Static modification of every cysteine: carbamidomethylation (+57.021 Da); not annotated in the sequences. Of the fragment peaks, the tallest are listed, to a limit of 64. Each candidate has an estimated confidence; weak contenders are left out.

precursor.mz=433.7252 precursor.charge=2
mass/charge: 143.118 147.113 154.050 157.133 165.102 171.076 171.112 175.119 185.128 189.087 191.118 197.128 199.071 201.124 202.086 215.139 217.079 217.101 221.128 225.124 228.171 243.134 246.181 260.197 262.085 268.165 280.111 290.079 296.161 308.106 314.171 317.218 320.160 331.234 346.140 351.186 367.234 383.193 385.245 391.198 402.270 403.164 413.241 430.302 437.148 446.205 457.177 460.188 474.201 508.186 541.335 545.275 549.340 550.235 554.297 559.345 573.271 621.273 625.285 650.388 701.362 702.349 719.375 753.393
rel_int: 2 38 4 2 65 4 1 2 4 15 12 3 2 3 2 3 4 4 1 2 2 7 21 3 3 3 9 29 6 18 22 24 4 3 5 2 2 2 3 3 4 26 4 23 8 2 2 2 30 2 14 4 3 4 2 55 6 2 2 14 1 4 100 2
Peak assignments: 147.113 y1+ +K | 246.181 y2+ +V | 317.218 y3+ +A | 430.302 y4+ +L | 559.345 y5+ +E | 719.375 y6+ +C | 308.106 b2+ +FC | 437.148 b3+ +E | 550.235 b4+ +L | 621.273 b5+ +A | 228.171 y2-H2O+ | 541.335 y5-H2O+ | 701.362 y6-H2O+ | 702.349 y6-NH3+ | 351.186 y6-H2O++ | 280.111 a2+ | 143.118 int. AV-CO | 157.133 int. LA-CO | 171.112 int. AV | 185.128 int. LA | 215.139 int. EL-CO | 225.124 int. EL-H2O | 243.134 int. EL | 262.085 int. CE-CO | 290.079 int. CE | 296.161 int. ELA-H2O | 314.171 int. ELA | 403.164 int. CEL | 413.241 int. ELAV | 474.201 int. CELA
Proposed peptides:
* FCELAVK: 99%
Precursor error: -1.1 ppm
Explained intensity: 71%
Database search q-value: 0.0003
Measured neutral mass: 865.436 Da
Stretches of unproven order: none

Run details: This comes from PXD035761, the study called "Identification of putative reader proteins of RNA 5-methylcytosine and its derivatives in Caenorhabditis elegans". In terms of species, the sample is from Caenorhabditis elegans. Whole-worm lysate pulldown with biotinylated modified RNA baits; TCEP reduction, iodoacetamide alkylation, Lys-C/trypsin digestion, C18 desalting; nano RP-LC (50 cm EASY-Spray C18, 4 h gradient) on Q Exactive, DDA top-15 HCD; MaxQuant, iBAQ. The sample: material: whole worm lysate, RNA bait pulldown; time: gravid adult; medium: NGM plates with E. coli HB101. Protease used: trypsin. Instrument: Q Exactive. Processing: isotope clusters collapsed and converted to charge 1; other peaks left as measured.